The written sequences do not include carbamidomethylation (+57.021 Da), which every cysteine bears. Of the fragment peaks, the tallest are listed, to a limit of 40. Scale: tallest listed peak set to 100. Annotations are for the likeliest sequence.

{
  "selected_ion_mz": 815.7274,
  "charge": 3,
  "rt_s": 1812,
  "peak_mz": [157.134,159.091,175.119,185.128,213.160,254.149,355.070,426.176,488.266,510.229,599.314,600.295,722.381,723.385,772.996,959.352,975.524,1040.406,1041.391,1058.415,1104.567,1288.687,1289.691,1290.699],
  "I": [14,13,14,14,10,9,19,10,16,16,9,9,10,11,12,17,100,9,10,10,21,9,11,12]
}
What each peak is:
internal-AL-CO: 157.134
imm(W): 159.091
y1: 175.119
internal-AL: 185.128
internal-VI: 213.160
internal-PGV: 254.149
b3-H2O: 426.176
y9++: 488.266
y4: 510.229
y6: 722.381
b8: 959.352
y9: 975.524
b9-H2O: 1040.406
b9-NH3: 1041.391
b9: 1058.415
y10: 1104.567
y12: 1288.687
y12 M+1: 1289.691
y12 M+2: 1290.699
Peptide call: EQWDDGNNVVALEPGVVIGYDR (weak); or EQWDDGNNVVAIEPGVVIGYDR (weak)
Measured neutral mass: 2444.160 Da

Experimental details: Sample conditions: material: biological traces on historical clothing; extract: SDS-PAGE single band, trypsin digest. Proteins were proteolysed with trypsin. Analysis was carried out on Orbitrap Astral.